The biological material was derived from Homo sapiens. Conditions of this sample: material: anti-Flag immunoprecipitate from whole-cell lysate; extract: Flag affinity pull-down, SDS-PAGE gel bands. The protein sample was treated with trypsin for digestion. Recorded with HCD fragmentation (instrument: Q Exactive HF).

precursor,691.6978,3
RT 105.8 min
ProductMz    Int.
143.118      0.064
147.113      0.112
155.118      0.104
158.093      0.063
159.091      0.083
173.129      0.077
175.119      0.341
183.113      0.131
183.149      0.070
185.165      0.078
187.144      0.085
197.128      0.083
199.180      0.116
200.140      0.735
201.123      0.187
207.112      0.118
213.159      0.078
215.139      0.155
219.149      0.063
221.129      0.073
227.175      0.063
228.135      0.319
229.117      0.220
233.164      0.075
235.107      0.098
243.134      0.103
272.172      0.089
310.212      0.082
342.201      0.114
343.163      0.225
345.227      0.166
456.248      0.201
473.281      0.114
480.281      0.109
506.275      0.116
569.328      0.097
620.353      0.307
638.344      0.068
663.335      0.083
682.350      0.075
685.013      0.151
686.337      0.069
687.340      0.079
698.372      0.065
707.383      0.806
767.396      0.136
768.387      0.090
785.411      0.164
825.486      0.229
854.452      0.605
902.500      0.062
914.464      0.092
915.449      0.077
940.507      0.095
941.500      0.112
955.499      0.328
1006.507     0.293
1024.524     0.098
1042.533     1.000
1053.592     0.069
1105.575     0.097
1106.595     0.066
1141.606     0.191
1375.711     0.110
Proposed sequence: NIDLLESFVSTFSFQGLR
How sure: very strong, 99%
Modifications: none
Molecular formula: C95H145N23O29
Monoisotopic mass: 2072.0579 Da
Explained intensity: 71%
Measured neutral mass: 2072.072 Da
Stretches of unproven order: N1-I2, G16-L17
Matched peaks:
mz,ion
175.119,y1 +R
345.227,y3 +GL
473.281,y4 +Q
620.353,y5 +F
707.383,y6 +S
854.452,y7 +F
955.499,y8 +T
1042.533,y9 +S
1141.606,y10 +V
1375.711,y12 +SF
228.135,b2 +NI
343.163,b3 +D
456.248,b4 +L
569.328,b5 +L
698.372,b6 +E
785.411,b7 +S
158.093,y1-NH3
1024.524,y9-H2O
767.396,b7-H2O
768.387,b7-NH3
914.464,b8-H2O
915.449,b8-NH3
200.140,a2
199.180,internal LL-CO
201.123,internal ID-CO
207.112,internal SF-CO
215.139,internal LE-CO
227.175,internal LL
229.117,internal ID
235.107,internal SF
243.134,internal LE
342.201,internal IDL